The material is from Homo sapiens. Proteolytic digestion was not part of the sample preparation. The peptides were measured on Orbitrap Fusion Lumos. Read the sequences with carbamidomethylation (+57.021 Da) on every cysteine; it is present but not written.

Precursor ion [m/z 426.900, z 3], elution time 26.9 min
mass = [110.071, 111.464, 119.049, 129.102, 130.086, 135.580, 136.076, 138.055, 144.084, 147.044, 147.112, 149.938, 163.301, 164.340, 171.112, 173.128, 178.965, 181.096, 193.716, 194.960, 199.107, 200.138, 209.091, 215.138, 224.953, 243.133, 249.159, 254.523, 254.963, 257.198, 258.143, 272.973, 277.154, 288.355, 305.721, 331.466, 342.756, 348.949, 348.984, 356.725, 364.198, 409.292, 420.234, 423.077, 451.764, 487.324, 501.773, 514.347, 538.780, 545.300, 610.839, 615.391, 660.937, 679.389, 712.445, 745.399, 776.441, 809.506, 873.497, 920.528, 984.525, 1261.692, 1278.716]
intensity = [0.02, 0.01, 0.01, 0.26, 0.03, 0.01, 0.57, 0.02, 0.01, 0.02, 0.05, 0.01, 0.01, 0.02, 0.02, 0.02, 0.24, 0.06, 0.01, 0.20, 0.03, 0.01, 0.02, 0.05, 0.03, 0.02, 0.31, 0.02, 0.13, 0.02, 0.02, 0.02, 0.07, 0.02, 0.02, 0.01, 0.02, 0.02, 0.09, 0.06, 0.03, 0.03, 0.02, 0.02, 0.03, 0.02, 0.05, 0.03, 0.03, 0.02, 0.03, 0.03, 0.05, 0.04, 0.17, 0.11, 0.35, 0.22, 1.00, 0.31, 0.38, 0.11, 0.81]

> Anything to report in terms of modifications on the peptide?
Yes, it is modified: oxidation on M7.

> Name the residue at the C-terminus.
Lysine, symbol K.

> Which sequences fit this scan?
YLEPPTM(ox)RKK
Conf.: 99%

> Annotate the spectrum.
* 873.497 = y7
* 136.076 = imm(Y)
* 984.525 = y8-H2O
* 776.441 = y6
* 249.159 = a2
* 129.102 = y1-H2O
* 712.445 = y6-CH4SO
* 277.154 = b2
* 181.096 = int PT-H2O
* 147.112 = y1
* 215.138 = int LE-CO
* 501.773 = y8^2+
* 679.389 = y5
* 615.391 = y5-CH4SO
* 199.107 = int PT
* 514.347 = y4-CH4SO
* 130.086 = y1-NH3
* 243.133 = int LE
* 257.198 = y2-H2O
* 171.112 = int PT-CO